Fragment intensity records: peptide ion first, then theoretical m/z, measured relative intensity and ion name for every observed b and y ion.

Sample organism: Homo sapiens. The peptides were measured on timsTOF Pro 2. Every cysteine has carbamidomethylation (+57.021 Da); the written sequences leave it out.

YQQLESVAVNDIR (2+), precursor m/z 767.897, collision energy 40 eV
288.203	43 (y2)
292.129	77 (b2)
420.188	91 (b3)
517.273	49 (y4)
533.272	23 (b4)
687.378	58 (y6)
786.447	100 (y7)
873.479	72 (y8)
1002.521	96 (y9)
1018.520	37 (b9)
1115.605	60 (y10)
1243.664	81 (y11)

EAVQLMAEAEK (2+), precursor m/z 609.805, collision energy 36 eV
201.087	32 (b2)
347.193	22 (y3)
476.235	26 (y4)
541.298	41 (b5)
547.272	28 (y5)
678.313	71 (y6)
743.376	18 (b7)
791.397	100 (y7)
919.455	45 (y8)
1018.524	27 (y9)
1089.561	19 (y10)

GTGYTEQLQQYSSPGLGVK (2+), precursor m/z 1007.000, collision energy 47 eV
480.209	30 (b5)
570.361	48 (y6)
609.251	68 (b6)
657.393	69 (y7)
737.310	40 (b7)
744.425	75 (y8)
850.394	100 (b8)
907.488	95 (y9)
1035.547	45 (y10)
1106.511	64 (b10)
1163.605	29 (y11)
1276.690	13 (y12)

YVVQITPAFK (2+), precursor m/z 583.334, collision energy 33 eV
263.139	90 (b2)
462.271	40 (y4)
563.319	9 (y5)
676.403	66 (y6)
804.461	79 (y7)
903.530	100 (y8)

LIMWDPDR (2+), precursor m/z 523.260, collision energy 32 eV
290.146	34 (y2)
358.216	33 (b3)
387.199	79 (y3)
502.226	37 (y4)
688.305	100 (y5)
819.345	37 (y6)
871.402	22 (b7)
932.429	4 (y7)

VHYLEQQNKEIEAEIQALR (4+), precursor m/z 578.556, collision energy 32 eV
237.135	48 (b2)
288.203	8 (y2)
359.240	89 (y3)
400.198	38 (b3)
487.299	100 (y4)
600.383	69 (y5)
635.315	56 (b10²⁺)
642.325	67 (b5)
691.857	44 (b11²⁺)
729.425	63 (y6)
756.378	57 (b12²⁺)
770.383	63 (b6)
791.897	87 (b13²⁺)
800.462	46 (y7)
898.442	33 (b7)
1012.485	52 (b8)
1012.508	7 (b17²⁺)
1269.622	51 (b10)

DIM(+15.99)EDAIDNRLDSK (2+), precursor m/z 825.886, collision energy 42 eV
234.145	100 (y2)
349.172	66 (y3)
462.256	74 (y4)
505.196	62 (b4)
620.223	41 (b5)
691.260	56 (b6)
732.400	56 (y6)
804.344	48 (b7)
847.427	80 (y7)
1031.548	50 (y9)
1146.575	32 (y10)
1189.515	25 (b10)
1275.618	67 (y11)
1417.626	10 (b12)
1504.658	51 (b13)

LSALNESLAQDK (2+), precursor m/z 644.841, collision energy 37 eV
262.140	59 (y2)
390.198	59 (y3)
461.235	28 (y4)
574.320	40 (y5)
628.330	32 (b6)
661.352	39 (y6)
715.362	35 (b7)
790.394	54 (y7)
899.483	26 (b9)
904.437	100 (y8)
1017.521	27 (y9)
1027.542	41 (b10)
1088.558	27 (y10)
1175.590	22 (y11)

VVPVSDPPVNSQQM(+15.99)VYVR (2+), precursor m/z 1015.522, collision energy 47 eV
274.187	86 (y2)
597.324	100 (b6)
811.413	56 (y6)
890.498	55 (b9)
939.472	77 (y7)
1004.541	94 (b10)
1026.504	83 (y8)
1140.547	26 (y9)
1433.721	29 (y12)
1548.748	37 (y13)

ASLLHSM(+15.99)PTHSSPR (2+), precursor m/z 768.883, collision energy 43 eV
522.303	41 (b5)
609.336	51 (b6)
781.395	18 (y7)
928.431	29 (y8)
1015.463	100 (y9)
1152.521	47 (y10)
1378.690	7 (y12)

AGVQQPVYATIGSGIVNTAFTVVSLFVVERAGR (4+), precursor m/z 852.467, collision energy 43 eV
356.193	79 (b4)
790.451	100 (y14²⁺)
825.970	53 (y15²⁺)
876.494	89 (y16²⁺)
914.473	44 (b9)
933.515	75 (y17²⁺)
933.526	85 (y8)
983.049	93 (y18²⁺)
1015.521	45 (b10)
1039.591	86 (y19²⁺)
1111.618	60 (y21²⁺)
1185.626	81 (b12)
1442.764	9 (b15)

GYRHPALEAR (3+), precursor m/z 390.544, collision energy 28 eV
246.156	89 (y2)
377.193	61 (b3)
488.283	100 (y4)
514.252	50 (b4)
559.320	32 (y5)
656.373	95 (y6)
795.426	38 (b7)